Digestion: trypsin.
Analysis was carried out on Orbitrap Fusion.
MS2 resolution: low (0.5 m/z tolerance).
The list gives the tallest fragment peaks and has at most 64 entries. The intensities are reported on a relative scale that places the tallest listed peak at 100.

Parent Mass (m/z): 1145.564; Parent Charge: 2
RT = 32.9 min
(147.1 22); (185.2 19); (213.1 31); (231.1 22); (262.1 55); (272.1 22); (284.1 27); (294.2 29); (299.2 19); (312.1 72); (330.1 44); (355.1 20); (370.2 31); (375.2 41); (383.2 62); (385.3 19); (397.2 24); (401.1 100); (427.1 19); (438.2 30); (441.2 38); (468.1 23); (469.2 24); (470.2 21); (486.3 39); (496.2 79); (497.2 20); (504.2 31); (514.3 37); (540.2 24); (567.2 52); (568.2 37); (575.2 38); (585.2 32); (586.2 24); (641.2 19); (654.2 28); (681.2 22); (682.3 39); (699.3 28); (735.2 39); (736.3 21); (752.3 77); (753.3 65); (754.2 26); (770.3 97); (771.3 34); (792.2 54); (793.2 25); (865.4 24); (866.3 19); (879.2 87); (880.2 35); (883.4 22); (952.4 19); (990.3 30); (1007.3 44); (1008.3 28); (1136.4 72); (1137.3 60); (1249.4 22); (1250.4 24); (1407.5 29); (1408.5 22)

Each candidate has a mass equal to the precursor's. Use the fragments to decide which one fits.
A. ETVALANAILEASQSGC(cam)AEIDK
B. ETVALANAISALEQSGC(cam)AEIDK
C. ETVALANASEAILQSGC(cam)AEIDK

(B)

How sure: firm, 99%
Ions assigned: 147.1 (y1+) | 231.1 (b2+) | 262.1 (y2+) | 312.1 (b3-H2O+) | 330.1 (b3+) | 375.2 (y3+) | 383.2 (b4-H2O+) | 401.1 (b4+) | 496.2 (b5-H2O+) | 497.2 (b5-H2O+ M+1) | 504.2 (y4+) | 514.3 (b5+) | 567.2 (b6-H2O+) | 575.2 (y5+) | 585.2 (b6+) | 681.2 (b7-H2O+) | 682.3 (b7-NH3+) | 699.3 (b7+) | 735.2 (y6+) | 736.3 (y6+ M+1) | 752.3 (b8-H2O+) | 770.3 (b8+) | 771.3 (b8+ M+1) | 792.2 (y7+) | 793.2 (y7+ M+1) | 865.4 (b9-H2O+) | 879.2 (y8+) | 880.2 (y8+ M+1) | 883.4 (b9+) | 952.4 (b10-H2O+) | 990.3 (y9-NH3+) | 1007.3 (y9+) | 1008.3 (y9+ M+1) | 1249.4 (y11+) | 1407.5 (y13+) | 1408.5 (y13+ M+1)